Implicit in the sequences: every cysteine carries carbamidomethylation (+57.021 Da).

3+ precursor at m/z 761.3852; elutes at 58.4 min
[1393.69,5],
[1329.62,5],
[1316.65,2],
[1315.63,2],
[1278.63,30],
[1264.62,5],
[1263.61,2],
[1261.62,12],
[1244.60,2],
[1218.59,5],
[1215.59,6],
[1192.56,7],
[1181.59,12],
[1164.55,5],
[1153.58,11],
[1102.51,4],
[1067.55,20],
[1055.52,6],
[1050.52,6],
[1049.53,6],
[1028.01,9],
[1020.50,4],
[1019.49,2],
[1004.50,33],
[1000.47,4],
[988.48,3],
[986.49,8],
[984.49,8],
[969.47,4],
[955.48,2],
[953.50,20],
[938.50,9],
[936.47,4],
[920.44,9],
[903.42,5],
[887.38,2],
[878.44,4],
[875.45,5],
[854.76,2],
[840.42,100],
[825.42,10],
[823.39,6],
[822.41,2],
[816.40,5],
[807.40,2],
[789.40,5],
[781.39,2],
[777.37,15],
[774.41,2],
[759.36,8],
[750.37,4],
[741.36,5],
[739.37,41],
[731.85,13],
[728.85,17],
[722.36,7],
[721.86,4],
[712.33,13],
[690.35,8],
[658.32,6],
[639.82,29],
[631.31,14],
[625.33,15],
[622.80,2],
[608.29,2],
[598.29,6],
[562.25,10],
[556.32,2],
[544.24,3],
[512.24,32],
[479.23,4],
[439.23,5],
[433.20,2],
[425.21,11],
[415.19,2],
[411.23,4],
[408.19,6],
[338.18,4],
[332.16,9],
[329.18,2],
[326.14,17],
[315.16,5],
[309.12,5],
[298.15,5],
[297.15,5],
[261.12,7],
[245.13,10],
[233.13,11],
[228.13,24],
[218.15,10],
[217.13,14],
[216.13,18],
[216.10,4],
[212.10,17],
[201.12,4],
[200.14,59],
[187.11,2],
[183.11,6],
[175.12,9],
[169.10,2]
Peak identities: 175.12 = y(1) +R, 338.18 = y(2) +Y, 425.21 = y(3) +S, 512.24 = y(4) +S, 625.33 = y(5) +L, 739.37 = y(6) +N, 840.42 = y(7) +T, 953.50 = y(8) +L, 1067.55 = y(9) +N, 1181.59 = y(10) +N, 1278.63 = y(11) +P, 639.82 = y(11)++, 920.44 = y(16)++, 984.49 = y(17)++ +K, 1028.01 = y(18)++ +S, 228.13 = b(2) +NI, 315.16 = b(3) +S, 774.41 = b(7), 875.45 = b(8) +T, 1004.50 = b(9) +E, 1215.59 = b(11) +PN, 608.29 = b(11)++, 1329.62 = b(12) +N, 721.86 = b(13)++ +L, 408.19 = y(3)-NH3, 822.41 = y(7)-H2O, 823.39 = y(7)-NH3, 936.47 = y(8)-NH3, 1049.53 = y(9)-H2O, 1050.52 = y(9)-NH3, 1164.55 = y(10)-NH3, 1261.62 = y(11)-NH3, 631.31 = y(11)-NH3++, 1019.49 = y(18)-NH3++, 297.15 = b(3)-H2O, 986.49 = b(9)-H2O, 200.14 = a(2), 183.11 = internal IS-H2O, 201.12 = internal IS, 212.10 = internal PN, 216.10 = internal TN, 216.13 = internal SK, 217.13 = internal PF-CO, 245.13 = internal PF, 326.14 = internal PNN, 329.18 = internal NLT, 332.16 = internal PFS, 433.20 = internal PFST, 439.23 = internal PNNL, 562.25 = internal PFSTE, 722.36 = b(13)++ 13C
Peptide matches:
* NISKPFSTEPNNLTNLSSYR, probability 99%
Formula: C99H156N28O34; Error: -0.0 ppm; Matched intensity: 72%; Measured neutral mass: 2281.134 Da; Order not shown by the fragments: N1-I2, P5-S7

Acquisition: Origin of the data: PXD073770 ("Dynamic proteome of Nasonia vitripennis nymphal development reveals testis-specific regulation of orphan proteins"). The sample derives from Nasonia vitripennis. The peptides come from proteins digested with trypsin. Mass spectrometer used: Q Exactive HF.